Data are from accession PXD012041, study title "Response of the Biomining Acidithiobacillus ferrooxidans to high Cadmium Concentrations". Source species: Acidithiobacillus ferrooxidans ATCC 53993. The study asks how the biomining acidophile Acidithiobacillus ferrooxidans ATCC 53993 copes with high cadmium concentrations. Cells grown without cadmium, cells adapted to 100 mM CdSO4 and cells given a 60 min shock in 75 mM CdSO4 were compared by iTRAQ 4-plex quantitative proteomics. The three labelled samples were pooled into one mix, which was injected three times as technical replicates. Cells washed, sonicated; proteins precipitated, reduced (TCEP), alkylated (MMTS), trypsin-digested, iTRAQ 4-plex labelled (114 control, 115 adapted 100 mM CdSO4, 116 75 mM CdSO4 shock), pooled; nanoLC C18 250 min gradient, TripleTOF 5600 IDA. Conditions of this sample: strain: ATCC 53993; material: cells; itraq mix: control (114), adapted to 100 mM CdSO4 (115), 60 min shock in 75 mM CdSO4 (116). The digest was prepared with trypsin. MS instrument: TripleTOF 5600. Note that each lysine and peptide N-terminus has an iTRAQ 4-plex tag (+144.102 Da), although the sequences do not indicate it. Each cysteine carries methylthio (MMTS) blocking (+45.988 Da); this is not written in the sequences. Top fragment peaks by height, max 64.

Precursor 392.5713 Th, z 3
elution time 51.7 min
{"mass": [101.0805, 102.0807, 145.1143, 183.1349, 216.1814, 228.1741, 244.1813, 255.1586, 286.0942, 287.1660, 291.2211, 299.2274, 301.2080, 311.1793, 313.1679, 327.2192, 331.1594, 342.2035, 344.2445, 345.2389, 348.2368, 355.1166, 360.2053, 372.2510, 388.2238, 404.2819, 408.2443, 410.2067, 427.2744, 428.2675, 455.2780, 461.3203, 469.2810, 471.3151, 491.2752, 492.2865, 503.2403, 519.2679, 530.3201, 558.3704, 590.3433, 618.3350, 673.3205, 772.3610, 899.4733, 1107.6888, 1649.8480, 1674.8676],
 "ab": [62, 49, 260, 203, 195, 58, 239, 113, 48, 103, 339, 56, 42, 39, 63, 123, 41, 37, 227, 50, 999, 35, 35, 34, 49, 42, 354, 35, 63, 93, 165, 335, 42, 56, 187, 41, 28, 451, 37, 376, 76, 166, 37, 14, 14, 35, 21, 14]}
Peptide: VM[Oxidation]QVPIGK - firm, 99%
Elemental formula: C47[13C]6H94N12[15N]2O13S | Precursor mass error: -5.7 ppm | Protein: ATP synthase subunit alpha (atpA, B5ER44) | Protein positions: 95-102 | Species: Acidithiobacillus ferrooxidans | Observed mass: 1174.692 Da
Ions assigned:
348.24 y2+
519.27 b3+
558.37 y4+
461.32 y3+
244.18 b1+
216.18 a1+
491.28 a3+
618.34 b4+
590.34 a4+